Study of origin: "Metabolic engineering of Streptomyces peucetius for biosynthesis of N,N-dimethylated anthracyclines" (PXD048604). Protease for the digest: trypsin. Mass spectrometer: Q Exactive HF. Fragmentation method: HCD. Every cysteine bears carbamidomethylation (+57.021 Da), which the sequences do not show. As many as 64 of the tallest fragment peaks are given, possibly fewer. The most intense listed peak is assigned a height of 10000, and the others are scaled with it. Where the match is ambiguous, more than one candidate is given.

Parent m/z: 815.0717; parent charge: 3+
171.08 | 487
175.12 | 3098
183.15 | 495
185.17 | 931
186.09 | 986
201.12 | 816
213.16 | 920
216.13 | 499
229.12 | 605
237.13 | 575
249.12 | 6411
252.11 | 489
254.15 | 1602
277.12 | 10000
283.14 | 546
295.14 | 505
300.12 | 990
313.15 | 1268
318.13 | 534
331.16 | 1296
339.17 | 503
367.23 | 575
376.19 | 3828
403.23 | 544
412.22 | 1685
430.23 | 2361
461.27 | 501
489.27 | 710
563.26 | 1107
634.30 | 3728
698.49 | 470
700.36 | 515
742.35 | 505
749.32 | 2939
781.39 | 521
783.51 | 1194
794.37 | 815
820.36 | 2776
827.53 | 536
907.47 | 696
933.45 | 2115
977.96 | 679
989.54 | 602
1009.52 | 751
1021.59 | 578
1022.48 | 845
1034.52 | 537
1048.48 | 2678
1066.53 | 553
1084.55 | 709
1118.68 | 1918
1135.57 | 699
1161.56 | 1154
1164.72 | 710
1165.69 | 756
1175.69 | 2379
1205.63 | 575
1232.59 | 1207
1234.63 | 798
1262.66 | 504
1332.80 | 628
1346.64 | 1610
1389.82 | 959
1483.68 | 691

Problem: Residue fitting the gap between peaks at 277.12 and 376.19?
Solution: The two peaks differ by 99.07; this matches valine (V), residue mass 99.07.

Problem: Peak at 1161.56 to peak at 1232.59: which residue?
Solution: A residue mass of 71.04, that of alanine (A), matches the observed gap of 71.03.

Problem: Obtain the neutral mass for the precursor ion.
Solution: It comes to 2442.193 Da, via (m/z − 1.00728) × 3.

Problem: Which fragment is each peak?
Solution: y1+ 175.12; y3+ 403.23; y4+ 563.26; y5+ 634.30; y6+ 749.32; y7+ 820.36; y8+ 933.45; y9+ 1048.48; y10+ 1161.56; y11+ 1232.59; y12+ 1346.64; y13++ 742.35; y17++ 977.96; y18++ 1034.52; b2+ 277.12; b3+ 376.19; b4+ 489.27; a2+ 249.12; a4+ 461.27; internal VL-CO 185.17; internal EV-CO 201.12; internal VL 213.16; internal EV 229.12; internal HN 252.11

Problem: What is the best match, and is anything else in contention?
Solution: FEVLLEQTHNALDLADACLDR (confidence 99%)

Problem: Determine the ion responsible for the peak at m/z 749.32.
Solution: The peak at m/z 749.32 is y6+: the last 6 residues (DACLDR), charge 1+.

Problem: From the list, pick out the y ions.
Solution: y1, y3, y4, y5, y6, y7, y8, y9, y10, y11, y12, y13, y17 and y18.

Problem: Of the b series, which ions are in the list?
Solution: b2, b3 and b4.